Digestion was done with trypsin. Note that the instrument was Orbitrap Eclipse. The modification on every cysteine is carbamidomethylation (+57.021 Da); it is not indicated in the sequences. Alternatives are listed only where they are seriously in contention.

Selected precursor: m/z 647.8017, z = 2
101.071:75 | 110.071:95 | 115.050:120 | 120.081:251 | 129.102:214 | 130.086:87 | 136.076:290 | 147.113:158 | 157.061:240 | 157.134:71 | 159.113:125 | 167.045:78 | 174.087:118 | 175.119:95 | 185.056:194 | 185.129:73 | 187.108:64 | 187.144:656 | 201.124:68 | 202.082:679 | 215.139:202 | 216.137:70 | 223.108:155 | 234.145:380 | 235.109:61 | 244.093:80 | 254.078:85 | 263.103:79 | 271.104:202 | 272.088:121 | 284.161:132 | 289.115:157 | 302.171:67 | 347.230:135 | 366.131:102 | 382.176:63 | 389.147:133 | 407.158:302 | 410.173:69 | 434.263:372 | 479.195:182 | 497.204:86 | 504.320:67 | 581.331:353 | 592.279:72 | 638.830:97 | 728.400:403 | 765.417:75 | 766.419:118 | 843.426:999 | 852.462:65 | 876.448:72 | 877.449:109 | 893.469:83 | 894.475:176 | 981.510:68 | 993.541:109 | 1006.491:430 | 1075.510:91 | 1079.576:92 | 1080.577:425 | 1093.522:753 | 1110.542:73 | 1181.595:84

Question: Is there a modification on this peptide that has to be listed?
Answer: The answer is no.

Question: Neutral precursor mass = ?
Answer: Taking the proton mass 1.00728 off the m/z and then multiplying by 2 gives 1293.589 Da.

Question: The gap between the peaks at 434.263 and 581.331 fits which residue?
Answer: With a residue mass of 147.068, phenylalanine (F) matches the gap of 147.068.

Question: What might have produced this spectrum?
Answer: SNSYDFFSISK (0.99)

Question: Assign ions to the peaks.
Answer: 120.081 F immonium; 129.102 y1-H2O; 130.086 y1-NH3; 136.076 Y immonium; 147.113 y1; 174.087 a2; 185.056 b2-NH3; 201.124 int(SI); 202.082 b2; 216.137 y2-H2O; 234.145 y2; 235.109 int(FS); 263.103 int(DF); 271.104 b3-H2O; 272.088 b3-NH3; 289.115 b3; 347.230 y3; 366.131 int(SYD); 382.176 int(FFS); 410.173 int(DFF); 434.263 y4; 497.204 int(DFFS); 581.331 y5; 728.400 y6; 843.426 y7; 1006.491 y8; 1075.510 y9-H2O; 1093.522 y9

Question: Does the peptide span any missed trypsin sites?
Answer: None.

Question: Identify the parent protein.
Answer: Vacuolar protein sorting-associated protein 26, putative (TGME49_263500, S8F892), residues 150 to 160.

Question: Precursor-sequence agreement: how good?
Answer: Taking 647.8011 as the calculated m/z, the error equals +0.9 ppm.

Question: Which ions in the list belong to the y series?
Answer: y1, y2, y3, y4, y5, y6, y7, y8 and y9.